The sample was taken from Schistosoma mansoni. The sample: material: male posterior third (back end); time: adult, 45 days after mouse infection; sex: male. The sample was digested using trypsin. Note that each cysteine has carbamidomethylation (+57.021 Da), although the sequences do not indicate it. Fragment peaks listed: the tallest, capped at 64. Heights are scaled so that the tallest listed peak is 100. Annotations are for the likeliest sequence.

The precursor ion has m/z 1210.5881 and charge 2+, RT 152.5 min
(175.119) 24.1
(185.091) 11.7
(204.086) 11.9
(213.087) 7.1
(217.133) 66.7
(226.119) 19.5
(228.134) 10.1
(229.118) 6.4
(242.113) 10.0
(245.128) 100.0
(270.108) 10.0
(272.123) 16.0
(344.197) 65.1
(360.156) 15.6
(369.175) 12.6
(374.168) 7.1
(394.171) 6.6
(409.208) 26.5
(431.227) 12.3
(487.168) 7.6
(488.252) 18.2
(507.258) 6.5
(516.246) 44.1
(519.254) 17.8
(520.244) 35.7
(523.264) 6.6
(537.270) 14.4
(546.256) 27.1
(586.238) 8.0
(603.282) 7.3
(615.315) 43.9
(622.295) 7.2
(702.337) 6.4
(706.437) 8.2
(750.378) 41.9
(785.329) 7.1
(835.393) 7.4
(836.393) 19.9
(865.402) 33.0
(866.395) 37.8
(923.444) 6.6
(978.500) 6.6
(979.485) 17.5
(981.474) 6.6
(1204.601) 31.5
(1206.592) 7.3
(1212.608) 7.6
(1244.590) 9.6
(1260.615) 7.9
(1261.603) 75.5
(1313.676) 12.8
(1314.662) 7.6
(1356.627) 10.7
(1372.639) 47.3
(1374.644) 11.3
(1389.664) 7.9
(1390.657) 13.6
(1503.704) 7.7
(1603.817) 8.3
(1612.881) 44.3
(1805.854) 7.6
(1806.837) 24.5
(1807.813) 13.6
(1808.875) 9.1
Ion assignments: 270.108 [internal-GDP]; 272.123 [b3]; 344.197 [internal-PFV]; 360.156 [internal-DPF]; 369.175 [b4]; 409.208 [y3]; 431.227 [internal-PFVS]; 488.252 [a5]; 516.246 [b5]; 519.254 [y4-18]; 520.244 [y4-17]; 537.270 [y4]; 546.256 [internal-PFVSD]; 615.315 [b6]; 622.295 [y11-18(2+)]; 702.337 [b7]; 750.378 [y6]; 865.402 [y7]; 978.500 [y8]; 1204.601 [y10]; 1244.590 [y11-17]; 1261.603 [y11]; 1372.639 [y12-17]; 1389.664 [y12]; 1603.817 [y14]; 1805.854 [y16]
Call: VGDPFVSDTIQGPQ(+0.98)IDNVQFDK, 0.90
Elemental formula: C107H162N26O38
Calculated monoisotopic mass: 2419.1543 Da
Error: +3.0 ppm
Explained intensity: 51%
Cleavages seen: 14 of 21
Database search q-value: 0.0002
Precursor neutral mass: 2419.162 Da
Stretches of unproven order: V1-D3, T9-I10, P13-Q14, N17-V18, F20-K22